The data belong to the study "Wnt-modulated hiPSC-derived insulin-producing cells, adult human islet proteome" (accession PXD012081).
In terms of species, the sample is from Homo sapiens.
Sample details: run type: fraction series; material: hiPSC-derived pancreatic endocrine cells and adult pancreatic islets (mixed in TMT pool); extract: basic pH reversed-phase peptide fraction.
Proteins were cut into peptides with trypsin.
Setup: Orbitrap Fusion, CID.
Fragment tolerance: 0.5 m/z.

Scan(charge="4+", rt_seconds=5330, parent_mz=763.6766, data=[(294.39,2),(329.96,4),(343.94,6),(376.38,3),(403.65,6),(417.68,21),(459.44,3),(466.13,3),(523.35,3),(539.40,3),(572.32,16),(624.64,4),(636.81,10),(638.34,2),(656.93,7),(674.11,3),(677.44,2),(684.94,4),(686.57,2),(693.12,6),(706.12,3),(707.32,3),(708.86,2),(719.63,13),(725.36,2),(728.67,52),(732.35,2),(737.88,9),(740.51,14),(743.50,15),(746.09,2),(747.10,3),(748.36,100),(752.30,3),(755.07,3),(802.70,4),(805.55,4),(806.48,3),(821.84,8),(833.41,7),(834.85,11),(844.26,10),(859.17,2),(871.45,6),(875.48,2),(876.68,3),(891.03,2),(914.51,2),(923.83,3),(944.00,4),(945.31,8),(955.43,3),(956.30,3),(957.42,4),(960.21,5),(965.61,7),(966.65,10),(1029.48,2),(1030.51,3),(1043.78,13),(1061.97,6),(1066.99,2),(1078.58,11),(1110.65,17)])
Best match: [TMT6plex]-K[TMT6plex]VFPPDEIEQVSNK[TMT6plex]DDM[Oxidation]K[TMT6plex]
Assignment confidence: 99%
Mods: a TMT 6/10/11-plex tag on the N-terminus, a TMT 6/10/11-plex tag on K1, a TMT 6/10/11-plex tag on K14, oxidation on M17 and a TMT 6/10/11-plex tag on K18 | Elemental formula: C124[13C]16H227N27[15N]4O41S | Matched intensity: 42% | Cleavages seen: 10 of 17 | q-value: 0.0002 | Measured neutral mass: 3050.677 Da | Residues whose order the peaks leave open: K1-V2, P4-D6, E9-Q10, V11-N13, K14-D15
Assigned peaks:
- 376.38: y1
- 417.68: b3++
- 523.35: y2
- 572.32: b6++
- 636.81: b7++
- 638.34: y3
- 686.57: b2
- 740.51: y15+++
- 748.36: b9-H2O++
- 821.84: b10++
- 834.85: y10++
- 891.03: y11++
- 1110.65: y5